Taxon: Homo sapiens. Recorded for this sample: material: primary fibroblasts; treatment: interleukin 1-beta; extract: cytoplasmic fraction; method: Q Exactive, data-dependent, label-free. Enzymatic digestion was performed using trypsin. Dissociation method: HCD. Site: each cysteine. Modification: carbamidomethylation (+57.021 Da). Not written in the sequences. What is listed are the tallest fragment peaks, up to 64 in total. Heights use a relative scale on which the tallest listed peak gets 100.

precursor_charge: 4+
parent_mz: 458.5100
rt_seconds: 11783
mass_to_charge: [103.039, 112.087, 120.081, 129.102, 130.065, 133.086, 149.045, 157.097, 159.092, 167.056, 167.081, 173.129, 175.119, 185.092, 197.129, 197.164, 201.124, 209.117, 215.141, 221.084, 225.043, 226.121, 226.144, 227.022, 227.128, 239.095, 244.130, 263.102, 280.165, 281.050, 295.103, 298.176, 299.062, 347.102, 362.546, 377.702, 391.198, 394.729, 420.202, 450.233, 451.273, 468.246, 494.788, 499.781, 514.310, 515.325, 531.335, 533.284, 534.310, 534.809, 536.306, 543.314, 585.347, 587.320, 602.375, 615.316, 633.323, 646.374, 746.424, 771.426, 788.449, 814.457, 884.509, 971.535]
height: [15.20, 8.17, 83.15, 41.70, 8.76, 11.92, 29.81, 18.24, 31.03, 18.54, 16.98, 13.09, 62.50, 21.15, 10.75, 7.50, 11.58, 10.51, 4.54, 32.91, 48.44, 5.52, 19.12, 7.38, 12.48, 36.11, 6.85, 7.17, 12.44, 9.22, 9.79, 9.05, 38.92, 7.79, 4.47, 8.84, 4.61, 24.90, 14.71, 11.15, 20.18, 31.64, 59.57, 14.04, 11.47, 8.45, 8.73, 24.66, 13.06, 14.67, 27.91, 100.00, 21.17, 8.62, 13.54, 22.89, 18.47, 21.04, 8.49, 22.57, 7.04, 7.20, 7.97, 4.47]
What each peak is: 112.09 -> immonium R-NH3; 120.08 -> immonium F; 157.10 -> int(PS-CO); 159.09 -> immonium W; 167.08 -> int(PS-H2O); 173.13 -> int(SL-CO); 175.12 -> y1; 185.09 -> int(PS); 201.12 -> int(SL); 215.14 -> a2; 244.13 -> int(KD); 263.10 -> int(DF); 280.17 -> int(LPS-H2O); 298.18 -> int(LPS); 362.55 -> y9^3; 391.20 -> int(KDF); 394.73 -> y6^2; 451.27 -> y7^2; 468.25 -> b4-H2O; 494.79 -> y8^2; 514.31 -> y4-NH3; 531.34 -> y4; 534.31 -> y9-H2O^2; 534.81 -> y9-H2O^2 M+1; 543.31 -> y9^2; 585.35 -> y5-NH3; 602.38 -> y5; 615.32 -> b5-H2O; 633.32 -> b5; 771.43 -> y6-NH3; 788.45 -> y6; 884.51 -> y7-NH3; 971.54 -> y8-NH3
Interpretation: ELKDFLPSLWASIRR
Estimated confidence: 0.99
Modifications: none | Molecular formula: C85H135N23O22 | Error: -2.3 ppm | Explained intensity: 57% | Order not fixed by the main ion series: E1-F5, S12-R14